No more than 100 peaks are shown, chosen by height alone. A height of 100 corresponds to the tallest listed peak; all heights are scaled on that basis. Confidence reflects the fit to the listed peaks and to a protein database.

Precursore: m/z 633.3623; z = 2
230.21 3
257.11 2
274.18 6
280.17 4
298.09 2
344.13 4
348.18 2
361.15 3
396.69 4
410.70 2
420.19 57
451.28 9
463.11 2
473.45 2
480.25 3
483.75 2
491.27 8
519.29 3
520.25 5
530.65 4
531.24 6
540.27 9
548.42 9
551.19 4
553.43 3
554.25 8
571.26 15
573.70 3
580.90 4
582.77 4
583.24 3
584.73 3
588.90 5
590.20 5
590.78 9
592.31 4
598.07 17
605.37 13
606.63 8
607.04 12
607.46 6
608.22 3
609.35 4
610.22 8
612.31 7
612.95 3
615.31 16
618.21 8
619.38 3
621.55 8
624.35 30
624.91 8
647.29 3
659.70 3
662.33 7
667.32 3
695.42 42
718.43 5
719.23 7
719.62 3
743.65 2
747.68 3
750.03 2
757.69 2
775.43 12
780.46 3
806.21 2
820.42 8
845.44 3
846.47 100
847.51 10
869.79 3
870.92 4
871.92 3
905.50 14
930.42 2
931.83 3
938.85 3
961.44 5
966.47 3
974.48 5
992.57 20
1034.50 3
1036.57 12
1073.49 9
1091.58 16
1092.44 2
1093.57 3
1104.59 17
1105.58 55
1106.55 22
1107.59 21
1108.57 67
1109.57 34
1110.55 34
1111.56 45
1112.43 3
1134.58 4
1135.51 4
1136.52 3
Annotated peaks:
* 274.18 = y2
* 361.15 = y3
* 571.26 = y5
* 718.43 = y6
* 775.43 = y7
* 846.47 = y8
* 420.19 = b1
* 491.27 = b2
* 548.42 = b3
* 695.42 = b4
* 905.50 = b6
* 992.57 = b7
* 1091.58 = b8
* 257.11 = y2-NH3
* 344.13 = y3-NH3
* 974.48 = b7-H2O
* 1073.49 = b8-H2O
* 520.25 = a3
* 667.32 = a4
* 624.35 = prec-H2O 2+
* 847.51 = y8 isotope
* 1092.44 = b8 isotope
Shortlist:
- (+304.21)-DAGFPLSVR (prob. 0.99)
Elemental formula: C51[13C]7H93N13[15N]2O16; Mass error: +0.0 ppm; Explained intensity: 37%; Protein match: peptidyl-tRNA hydrolase (KY5_6215c, A0A291QIF4); Location: 200-208; Taxon: Streptomyces formicae; Measured neutral mass: 1264.710 Da

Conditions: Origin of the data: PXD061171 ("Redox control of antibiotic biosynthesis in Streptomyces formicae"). The sample was prepared from Streptomyces formicae. Experimental condition: material: whole-cell biomass; medium: SFM agar; time: 5 days growth. Proteins were proteolysed with trypsin. These are CID spectra acquired on Orbitrap Eclipse. Expect fragment mass errors of up to 0.5 m/z.